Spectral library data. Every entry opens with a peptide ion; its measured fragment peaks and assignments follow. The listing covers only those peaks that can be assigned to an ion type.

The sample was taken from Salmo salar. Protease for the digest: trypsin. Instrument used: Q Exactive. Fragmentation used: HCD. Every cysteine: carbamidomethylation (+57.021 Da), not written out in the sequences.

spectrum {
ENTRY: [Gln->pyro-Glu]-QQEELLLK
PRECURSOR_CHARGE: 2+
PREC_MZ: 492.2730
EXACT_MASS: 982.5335
102.055[0.13] <imm(E)>
129.102[0.48] <y(1)-H2O>
130.086[0.55] <y(1)-NH3>
147.113[1.00] <y(1)>
212.103[0.30] <a(2)>
223.071[0.11] <b(2)-NH3>
240.098[0.87] <b(2)>
242.186[0.11] <y(2)-H2O>
260.197[0.81] <y(2)>
352.114[0.20] <b(3)-NH3>
354.165[0.10] <int. EEL-H2O>
369.142[0.28] <b(3)>
372.178[0.15] <int. EEL>
373.281[0.40] <y(3)>
481.157[0.13] <b(4)-NH3>
486.364[0.26] <y(4)>
498.182[0.20] <b(4)>
597.394[0.08] <y(5)-H2O>
615.406[0.17] <y(5)>
726.437[0.09] <y(6)-H2O>
744.457[0.21] <y(6)>
}
Confidence: 99%